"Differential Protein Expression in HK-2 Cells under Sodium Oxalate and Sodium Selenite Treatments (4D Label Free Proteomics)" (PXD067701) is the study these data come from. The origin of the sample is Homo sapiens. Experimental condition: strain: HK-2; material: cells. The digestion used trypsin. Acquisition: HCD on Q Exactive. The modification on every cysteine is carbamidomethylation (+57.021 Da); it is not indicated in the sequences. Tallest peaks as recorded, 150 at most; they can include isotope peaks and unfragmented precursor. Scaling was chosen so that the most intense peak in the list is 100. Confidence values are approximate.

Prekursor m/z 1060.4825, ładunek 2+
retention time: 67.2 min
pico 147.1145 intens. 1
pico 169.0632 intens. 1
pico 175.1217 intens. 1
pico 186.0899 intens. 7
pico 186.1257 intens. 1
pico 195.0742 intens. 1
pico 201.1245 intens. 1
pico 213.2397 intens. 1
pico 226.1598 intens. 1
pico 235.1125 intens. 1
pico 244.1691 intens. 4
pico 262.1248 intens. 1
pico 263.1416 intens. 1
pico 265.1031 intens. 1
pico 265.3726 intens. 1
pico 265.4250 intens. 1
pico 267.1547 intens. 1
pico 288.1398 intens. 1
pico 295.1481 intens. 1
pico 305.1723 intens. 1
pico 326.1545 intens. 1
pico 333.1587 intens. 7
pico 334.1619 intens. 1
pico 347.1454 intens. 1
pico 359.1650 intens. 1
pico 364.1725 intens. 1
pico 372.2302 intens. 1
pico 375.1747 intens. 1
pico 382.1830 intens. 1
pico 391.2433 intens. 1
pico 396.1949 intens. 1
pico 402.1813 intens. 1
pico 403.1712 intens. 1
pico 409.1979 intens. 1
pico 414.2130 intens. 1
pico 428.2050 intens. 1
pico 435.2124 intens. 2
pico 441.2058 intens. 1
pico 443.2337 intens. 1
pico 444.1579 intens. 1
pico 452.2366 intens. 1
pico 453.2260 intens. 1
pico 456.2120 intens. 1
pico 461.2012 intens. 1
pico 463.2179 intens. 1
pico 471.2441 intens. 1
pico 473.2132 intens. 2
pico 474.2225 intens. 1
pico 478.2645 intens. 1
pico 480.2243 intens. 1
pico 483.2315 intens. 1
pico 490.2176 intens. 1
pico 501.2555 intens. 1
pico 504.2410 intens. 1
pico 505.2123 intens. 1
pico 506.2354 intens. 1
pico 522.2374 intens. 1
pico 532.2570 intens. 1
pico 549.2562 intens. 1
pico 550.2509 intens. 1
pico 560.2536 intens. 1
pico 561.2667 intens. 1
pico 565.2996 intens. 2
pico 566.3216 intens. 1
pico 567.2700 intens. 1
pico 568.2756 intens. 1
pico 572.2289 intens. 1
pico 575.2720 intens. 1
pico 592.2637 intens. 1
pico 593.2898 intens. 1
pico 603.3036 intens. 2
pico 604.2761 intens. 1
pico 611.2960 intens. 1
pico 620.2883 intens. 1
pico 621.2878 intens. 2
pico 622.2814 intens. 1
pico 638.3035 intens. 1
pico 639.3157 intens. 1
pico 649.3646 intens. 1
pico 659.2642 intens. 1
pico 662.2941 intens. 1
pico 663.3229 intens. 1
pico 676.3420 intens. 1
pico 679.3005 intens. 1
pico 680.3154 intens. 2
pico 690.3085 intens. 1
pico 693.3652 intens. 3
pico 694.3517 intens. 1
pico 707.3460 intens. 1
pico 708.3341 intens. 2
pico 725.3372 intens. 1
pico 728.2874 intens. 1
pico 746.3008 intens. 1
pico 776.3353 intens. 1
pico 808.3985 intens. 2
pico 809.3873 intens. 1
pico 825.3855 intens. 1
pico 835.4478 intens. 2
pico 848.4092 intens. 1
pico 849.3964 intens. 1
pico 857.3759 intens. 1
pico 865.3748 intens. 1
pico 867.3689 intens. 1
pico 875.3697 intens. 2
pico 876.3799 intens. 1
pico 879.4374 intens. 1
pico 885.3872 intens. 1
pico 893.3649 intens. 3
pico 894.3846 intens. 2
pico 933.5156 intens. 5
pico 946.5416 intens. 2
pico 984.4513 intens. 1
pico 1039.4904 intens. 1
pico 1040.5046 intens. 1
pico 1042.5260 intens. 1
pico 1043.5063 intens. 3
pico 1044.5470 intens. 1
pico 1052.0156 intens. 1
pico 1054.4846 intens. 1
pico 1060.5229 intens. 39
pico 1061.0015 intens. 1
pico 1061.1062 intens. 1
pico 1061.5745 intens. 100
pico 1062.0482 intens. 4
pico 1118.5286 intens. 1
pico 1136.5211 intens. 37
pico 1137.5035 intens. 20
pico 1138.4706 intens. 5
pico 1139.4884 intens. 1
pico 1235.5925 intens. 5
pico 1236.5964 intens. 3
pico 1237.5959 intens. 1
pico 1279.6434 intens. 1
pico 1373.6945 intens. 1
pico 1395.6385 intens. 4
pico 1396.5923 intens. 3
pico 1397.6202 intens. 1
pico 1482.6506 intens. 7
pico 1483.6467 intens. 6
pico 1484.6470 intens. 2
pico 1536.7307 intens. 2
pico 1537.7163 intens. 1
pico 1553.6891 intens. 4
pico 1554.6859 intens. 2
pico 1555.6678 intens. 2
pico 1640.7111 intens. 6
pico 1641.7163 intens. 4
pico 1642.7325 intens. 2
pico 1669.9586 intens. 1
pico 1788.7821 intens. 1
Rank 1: ANFFSASCVPCADQSSFPK
ID confidence: 0.99
Not ruled out: none close
Chemical formula: C92H134N24O30S2
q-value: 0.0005
Protein: Serotransferrin (TF, Q29443)
Residues: 169-187
Species: Bos taurus
Neutral mass: 2118.950 Da
Peptide ends: one end was not made by the enzyme
Order taken from the database: A1-N2, P10-C11
Marked peaks: y(10) (1136.5211) | b(3) (333.1587) | y(13) (1482.6506) | b(2) (186.0899) | y(13) iso1 (1483.6467) | y(15) (1640.7111) | y(11) (1235.5925) | y(12) (1395.6385) | y(2) (244.1691) | y(14) (1553.6891) | y(15) iso1 (1641.7163) | y(11) iso1 (1236.5964) | y(6) (693.3652) | y(14) iso1 (1554.6859) | y(13) iso2 (1484.6470) | y(15) iso2 (1642.7325) | y(7) (808.3985) | b(14) (1555.6678) | y(5) (565.2996) | y(16)++ (894.3846) | b(6)-H2O (620.2883) | b(6) (638.3035) | y(8) (879.4374) | internal PCAD (444.1579) | b(5) (567.2700) | y(4) (478.2645) | y(10)-H2O (1118.5286) | y(11) iso2 (1237.5959) | b(3) iso1 (334.1619) | b(4) (480.2243) | b(7) (725.3372) | b(2)-NH3 (169.0632) | internal FF-CO (267.1547) | y(1) (147.1145) | b(8)-H2O (867.3689) | y(16)-H2O++ (885.3872) | b(9) (984.4513) | b(5) iso1 (568.2756) | internal FF (295.1481) | y(6)-NH3 (676.3420) | y(3) (391.2433) | y(2)-H2O (226.1598) | b(5)-H2O (549.2562) | internal SCV (347.1454) | a(4) (452.2366) | y(10)-NH3++ (560.2536) | internal FFS-H2O (364.1725) | internal FFS (382.1830) | internal FS (235.1125)